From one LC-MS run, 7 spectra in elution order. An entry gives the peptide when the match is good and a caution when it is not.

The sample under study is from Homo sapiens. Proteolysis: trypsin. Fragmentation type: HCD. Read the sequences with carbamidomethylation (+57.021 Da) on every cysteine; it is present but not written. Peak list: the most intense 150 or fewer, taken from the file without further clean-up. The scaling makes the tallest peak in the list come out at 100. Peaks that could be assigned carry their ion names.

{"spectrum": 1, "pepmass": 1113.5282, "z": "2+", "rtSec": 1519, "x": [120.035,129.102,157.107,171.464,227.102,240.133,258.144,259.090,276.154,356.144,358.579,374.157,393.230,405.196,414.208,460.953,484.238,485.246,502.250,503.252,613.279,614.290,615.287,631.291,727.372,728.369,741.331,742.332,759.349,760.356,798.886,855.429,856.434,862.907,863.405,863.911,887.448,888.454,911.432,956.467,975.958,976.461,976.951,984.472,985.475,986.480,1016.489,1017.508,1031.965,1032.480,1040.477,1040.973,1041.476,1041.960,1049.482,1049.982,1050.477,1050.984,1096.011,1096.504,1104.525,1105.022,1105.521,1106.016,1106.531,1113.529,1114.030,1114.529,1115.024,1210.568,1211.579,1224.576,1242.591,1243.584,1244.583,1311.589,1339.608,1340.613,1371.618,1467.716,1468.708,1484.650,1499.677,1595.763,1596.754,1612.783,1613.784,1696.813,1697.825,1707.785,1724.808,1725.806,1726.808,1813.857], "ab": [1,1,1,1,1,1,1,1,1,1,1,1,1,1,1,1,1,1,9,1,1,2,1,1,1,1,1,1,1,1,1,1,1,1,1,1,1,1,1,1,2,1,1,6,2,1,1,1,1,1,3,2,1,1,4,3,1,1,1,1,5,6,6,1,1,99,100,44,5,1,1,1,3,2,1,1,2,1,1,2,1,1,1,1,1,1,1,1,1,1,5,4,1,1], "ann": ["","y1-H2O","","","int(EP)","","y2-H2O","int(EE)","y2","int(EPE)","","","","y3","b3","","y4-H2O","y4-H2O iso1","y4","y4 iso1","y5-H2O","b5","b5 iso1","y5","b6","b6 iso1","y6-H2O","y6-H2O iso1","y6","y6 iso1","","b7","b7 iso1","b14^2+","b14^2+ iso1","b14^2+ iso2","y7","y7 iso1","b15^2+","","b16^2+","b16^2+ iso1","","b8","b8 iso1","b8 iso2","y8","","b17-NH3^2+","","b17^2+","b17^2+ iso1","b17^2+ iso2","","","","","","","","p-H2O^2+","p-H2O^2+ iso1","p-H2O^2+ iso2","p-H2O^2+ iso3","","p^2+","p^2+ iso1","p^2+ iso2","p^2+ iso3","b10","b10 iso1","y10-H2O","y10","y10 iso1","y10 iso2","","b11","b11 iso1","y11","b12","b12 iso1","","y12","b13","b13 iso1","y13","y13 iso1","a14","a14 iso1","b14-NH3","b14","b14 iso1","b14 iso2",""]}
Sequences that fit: {"RQEAELQEPEEKQEPEEK": "firm"}
Modifications: none; Calculated monoisotopic mass: 2225.0448 Da; Mass error: -1.3 ppm; Intensity explained: 96%; Cleavages seen: 13 of 17; Protein match: Testis-specific serine kinase substrate (TSKS, Q9UJT2)

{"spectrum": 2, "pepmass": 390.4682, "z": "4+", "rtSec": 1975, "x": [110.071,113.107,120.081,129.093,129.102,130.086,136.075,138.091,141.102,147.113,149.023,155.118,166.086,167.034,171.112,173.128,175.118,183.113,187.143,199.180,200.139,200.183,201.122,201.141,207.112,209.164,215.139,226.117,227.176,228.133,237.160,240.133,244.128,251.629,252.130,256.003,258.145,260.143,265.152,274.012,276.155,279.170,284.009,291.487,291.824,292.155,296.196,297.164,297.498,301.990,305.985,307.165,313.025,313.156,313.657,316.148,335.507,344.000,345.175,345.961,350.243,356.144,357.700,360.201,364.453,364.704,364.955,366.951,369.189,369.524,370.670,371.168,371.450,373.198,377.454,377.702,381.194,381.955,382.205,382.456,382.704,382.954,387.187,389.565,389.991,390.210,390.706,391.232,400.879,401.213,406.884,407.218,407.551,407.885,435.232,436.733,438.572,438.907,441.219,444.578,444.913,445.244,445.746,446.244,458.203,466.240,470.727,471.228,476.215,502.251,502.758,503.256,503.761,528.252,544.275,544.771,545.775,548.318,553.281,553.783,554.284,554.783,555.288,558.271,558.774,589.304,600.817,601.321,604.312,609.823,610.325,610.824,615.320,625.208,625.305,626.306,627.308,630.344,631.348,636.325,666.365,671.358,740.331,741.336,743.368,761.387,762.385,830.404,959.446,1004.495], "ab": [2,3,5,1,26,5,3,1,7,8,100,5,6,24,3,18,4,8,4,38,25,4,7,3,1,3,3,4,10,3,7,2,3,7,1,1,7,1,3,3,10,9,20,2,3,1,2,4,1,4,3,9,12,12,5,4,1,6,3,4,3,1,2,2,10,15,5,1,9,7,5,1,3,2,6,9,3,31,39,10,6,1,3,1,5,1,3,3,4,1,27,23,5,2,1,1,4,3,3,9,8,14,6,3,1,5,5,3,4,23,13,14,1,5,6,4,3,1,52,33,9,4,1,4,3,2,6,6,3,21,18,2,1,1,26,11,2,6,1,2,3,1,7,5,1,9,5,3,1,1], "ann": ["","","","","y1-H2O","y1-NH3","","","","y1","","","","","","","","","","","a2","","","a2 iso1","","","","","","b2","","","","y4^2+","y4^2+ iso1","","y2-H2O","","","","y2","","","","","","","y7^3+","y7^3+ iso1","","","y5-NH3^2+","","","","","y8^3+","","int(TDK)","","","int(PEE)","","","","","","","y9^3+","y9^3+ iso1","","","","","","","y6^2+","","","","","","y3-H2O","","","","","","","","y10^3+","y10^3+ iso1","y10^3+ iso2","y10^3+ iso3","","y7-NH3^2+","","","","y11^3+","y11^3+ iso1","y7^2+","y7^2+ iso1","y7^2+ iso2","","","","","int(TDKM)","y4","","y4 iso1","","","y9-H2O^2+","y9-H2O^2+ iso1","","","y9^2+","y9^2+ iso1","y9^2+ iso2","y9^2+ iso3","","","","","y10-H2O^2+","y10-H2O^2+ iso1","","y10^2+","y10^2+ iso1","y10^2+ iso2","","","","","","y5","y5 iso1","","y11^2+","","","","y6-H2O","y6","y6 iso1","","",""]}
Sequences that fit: {"NLLLTDKMKPEEK": "firm"}
Modifications: none; Calculated monoisotopic mass: 1557.8436 Da; Mass error: +0.0 ppm; Intensity explained: 41%; Cleavages seen: 10 of 12; Protein match: Testis-specific serine kinase substrate (TSKS, Q9UJT2)

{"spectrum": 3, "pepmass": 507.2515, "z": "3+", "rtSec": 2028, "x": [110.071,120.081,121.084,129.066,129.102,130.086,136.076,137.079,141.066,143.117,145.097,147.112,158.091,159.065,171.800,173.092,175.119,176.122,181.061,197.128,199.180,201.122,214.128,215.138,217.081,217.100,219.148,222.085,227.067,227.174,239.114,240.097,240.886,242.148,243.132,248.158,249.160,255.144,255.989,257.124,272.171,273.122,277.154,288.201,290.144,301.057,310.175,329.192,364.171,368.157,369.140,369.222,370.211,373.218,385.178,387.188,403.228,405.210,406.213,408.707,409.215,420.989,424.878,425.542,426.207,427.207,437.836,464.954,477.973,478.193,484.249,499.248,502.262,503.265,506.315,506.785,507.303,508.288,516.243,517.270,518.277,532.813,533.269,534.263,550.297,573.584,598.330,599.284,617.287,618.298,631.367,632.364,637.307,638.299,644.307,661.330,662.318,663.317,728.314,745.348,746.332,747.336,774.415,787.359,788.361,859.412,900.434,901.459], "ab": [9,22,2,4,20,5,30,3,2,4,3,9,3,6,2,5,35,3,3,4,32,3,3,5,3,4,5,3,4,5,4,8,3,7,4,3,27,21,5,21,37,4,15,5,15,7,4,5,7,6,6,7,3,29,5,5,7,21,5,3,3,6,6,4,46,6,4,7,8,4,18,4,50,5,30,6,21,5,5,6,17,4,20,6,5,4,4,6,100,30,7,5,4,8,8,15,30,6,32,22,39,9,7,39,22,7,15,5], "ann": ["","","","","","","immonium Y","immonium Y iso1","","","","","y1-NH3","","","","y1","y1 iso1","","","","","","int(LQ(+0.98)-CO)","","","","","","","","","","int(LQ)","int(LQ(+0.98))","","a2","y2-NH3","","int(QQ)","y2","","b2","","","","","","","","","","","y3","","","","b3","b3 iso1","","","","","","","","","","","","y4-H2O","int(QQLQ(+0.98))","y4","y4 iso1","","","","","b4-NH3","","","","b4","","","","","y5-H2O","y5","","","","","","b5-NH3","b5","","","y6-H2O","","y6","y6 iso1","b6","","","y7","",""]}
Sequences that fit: {"YLQQQLQ(+0.98)DETPR": "firm"}
Modifications: deamidation on Q7; Calculated monoisotopic mass: 1518.7314 Da; Mass error: +0.8 ppm; Intensity explained: 47%; Cleavages seen: 10 of 11; Protein match: Testis-specific serine kinase substrate (TSKS, Q9UJT2)

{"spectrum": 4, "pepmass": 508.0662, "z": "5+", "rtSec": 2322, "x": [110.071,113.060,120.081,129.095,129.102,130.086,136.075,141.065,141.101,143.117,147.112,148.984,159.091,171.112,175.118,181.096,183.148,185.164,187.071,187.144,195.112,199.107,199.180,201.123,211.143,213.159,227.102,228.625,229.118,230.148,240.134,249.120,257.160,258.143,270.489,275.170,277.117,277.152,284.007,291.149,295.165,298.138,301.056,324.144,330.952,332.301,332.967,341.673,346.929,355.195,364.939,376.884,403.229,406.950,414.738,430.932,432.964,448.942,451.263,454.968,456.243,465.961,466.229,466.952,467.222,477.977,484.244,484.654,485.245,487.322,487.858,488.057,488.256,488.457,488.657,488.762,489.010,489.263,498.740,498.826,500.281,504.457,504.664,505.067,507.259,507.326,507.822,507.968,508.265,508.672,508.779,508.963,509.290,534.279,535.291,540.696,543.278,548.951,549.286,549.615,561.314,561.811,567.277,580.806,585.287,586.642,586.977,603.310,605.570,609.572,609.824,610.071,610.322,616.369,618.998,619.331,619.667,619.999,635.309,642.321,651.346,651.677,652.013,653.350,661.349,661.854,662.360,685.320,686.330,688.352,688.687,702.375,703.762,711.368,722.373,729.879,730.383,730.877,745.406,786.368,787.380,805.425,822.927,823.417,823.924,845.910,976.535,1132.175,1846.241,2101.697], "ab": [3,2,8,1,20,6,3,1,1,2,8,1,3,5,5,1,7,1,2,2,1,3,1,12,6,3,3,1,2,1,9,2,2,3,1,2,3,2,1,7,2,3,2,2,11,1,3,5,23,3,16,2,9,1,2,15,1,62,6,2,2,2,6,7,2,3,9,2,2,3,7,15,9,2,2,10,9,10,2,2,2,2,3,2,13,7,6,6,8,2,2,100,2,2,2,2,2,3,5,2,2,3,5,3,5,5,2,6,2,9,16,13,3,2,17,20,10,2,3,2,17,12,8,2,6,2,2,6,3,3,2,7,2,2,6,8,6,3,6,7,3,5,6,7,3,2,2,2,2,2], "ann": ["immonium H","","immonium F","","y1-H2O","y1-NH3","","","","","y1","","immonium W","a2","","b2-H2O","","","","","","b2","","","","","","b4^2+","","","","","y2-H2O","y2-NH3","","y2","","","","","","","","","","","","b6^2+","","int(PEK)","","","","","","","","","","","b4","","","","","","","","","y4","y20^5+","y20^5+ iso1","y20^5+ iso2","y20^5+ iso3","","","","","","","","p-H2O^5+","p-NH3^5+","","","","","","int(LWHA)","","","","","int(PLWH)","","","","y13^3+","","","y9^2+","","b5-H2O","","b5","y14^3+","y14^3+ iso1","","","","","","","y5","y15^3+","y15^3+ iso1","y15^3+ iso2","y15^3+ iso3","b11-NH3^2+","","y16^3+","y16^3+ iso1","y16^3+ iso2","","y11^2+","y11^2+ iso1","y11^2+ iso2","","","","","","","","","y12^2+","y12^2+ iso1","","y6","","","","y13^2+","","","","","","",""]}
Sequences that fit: {"TPEKEPPLWHAEFTKEELVQK": "firm"}
Modifications: none; Calculated monoisotopic mass: 2535.3009 Da; Mass error: -2.5 ppm; Intensity explained: 32%; Cleavages seen: 15 of 20

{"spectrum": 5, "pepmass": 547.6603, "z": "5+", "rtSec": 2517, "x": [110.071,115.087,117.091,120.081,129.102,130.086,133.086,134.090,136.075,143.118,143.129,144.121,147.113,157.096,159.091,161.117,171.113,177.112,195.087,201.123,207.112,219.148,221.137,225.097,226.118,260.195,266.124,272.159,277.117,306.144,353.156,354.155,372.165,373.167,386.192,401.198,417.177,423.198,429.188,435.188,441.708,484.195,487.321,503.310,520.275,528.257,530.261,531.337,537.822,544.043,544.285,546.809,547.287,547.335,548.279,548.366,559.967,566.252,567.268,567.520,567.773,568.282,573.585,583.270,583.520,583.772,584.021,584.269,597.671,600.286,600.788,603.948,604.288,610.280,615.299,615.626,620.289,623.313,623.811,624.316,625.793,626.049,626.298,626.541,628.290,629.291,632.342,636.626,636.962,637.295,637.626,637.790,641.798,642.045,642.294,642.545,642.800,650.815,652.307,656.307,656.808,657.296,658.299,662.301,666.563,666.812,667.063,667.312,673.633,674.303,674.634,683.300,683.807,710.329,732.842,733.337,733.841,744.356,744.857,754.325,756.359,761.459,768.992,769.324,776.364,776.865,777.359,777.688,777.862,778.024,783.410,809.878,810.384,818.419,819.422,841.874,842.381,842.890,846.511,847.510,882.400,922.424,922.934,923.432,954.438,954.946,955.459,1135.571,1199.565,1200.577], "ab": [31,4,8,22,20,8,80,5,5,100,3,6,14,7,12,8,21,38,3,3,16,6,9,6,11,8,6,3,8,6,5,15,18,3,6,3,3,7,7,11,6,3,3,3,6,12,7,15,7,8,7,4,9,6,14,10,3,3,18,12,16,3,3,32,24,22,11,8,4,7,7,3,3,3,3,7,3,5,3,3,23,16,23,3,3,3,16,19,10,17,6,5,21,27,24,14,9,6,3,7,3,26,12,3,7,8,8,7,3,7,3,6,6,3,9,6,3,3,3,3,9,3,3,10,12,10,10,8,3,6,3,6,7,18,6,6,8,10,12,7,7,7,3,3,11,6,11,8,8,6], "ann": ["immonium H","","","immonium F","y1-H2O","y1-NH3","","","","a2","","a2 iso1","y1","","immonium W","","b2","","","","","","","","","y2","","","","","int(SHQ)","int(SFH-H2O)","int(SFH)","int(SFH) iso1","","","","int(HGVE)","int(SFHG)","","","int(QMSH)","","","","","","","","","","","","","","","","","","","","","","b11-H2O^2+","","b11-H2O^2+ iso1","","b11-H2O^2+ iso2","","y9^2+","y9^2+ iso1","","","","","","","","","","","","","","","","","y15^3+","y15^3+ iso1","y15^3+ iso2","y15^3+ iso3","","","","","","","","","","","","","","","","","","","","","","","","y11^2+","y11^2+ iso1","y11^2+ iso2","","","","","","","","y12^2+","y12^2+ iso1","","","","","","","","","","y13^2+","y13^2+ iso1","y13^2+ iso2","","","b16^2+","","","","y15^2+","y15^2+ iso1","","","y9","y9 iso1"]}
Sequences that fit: {"AVSFHGVEPQMSHQPMHWCLN(+0.98)LK": "good"}
Modifications: deamidation on N21; Calculated monoisotopic mass: 2733.2614 Da; Mass error: +1.4 ppm; Intensity explained: 35%; Cleavages seen: 9 of 22; Protein match: Testis-specific serine kinase substrate (TSKS, Q9UJT2)

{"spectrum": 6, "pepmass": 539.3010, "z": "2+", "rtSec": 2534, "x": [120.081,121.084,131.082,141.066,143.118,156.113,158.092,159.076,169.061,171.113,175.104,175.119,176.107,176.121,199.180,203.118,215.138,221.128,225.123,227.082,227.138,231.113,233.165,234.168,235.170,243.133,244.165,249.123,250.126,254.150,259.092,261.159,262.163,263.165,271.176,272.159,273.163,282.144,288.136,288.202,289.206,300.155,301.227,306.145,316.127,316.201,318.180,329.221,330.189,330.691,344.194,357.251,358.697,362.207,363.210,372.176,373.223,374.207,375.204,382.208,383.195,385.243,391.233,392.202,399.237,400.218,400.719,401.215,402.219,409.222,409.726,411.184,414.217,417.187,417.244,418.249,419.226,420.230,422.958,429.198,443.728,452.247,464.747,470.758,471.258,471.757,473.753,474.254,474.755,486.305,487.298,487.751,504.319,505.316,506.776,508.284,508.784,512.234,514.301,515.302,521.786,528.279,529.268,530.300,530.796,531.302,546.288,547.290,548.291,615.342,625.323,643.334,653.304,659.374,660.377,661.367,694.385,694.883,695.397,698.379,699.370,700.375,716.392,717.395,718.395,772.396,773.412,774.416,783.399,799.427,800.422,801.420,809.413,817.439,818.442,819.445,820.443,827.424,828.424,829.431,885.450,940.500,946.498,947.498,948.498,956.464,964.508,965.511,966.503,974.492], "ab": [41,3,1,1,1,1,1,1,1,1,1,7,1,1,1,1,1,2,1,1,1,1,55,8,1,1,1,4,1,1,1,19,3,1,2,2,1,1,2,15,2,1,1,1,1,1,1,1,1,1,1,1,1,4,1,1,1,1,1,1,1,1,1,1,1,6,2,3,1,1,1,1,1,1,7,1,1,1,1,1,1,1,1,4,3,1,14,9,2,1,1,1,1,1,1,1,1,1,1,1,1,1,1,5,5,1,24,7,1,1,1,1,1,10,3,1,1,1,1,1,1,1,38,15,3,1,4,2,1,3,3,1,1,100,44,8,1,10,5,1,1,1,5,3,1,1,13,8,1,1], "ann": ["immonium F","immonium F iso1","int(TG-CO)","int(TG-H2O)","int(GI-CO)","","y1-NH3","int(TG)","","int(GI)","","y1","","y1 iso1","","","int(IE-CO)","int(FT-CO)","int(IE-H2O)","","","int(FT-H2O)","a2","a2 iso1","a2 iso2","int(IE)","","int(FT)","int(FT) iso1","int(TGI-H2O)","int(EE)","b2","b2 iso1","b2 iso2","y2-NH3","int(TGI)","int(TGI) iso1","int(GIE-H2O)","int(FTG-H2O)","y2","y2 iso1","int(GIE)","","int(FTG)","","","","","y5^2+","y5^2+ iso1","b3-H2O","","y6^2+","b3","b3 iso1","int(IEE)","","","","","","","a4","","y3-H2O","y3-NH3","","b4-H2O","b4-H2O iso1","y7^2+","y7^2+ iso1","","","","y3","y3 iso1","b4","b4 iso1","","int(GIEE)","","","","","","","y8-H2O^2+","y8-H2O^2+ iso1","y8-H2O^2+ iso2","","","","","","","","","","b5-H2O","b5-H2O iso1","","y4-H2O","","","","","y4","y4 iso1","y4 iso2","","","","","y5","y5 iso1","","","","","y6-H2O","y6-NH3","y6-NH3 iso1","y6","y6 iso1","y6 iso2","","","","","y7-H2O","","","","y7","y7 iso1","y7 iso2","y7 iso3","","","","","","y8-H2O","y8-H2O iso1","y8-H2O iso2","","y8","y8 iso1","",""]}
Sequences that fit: {"LFTGIEELR": "firm"}
Modifications: none; Calculated monoisotopic mass: 1076.5866 Da; Mass error: +0.8 ppm; Intensity explained: 88%; Cleavages seen: 8 of 8; Protein match: Testis-specific serine kinase substrate (TSKS, Q9UJT2)

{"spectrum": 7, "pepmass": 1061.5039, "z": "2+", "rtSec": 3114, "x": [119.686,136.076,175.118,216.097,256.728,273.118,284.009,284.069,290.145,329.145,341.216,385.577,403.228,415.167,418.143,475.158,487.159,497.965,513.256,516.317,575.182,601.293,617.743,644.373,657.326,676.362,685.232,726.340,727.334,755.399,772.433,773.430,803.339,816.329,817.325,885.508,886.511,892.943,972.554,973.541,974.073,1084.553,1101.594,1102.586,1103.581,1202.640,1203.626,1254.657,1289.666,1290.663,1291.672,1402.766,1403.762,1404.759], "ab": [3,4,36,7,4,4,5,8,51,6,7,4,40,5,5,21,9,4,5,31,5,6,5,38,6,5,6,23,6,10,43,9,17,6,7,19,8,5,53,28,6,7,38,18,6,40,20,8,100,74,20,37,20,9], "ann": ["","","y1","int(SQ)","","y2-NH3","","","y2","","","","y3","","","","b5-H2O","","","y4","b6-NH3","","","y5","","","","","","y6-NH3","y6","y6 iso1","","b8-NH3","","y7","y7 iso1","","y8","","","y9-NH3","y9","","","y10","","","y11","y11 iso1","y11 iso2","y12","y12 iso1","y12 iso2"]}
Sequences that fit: {"CASQ(+0.98)GSQLSTESLQQLLDR": "fair", "CASQGSQ(+0.98)LSTESLQQLLDR": "speculative"}
Positional isomers that this scan does not fully resolve.
Protein match: Testis-specific serine kinase substrate (TSKS, Q9UJT2)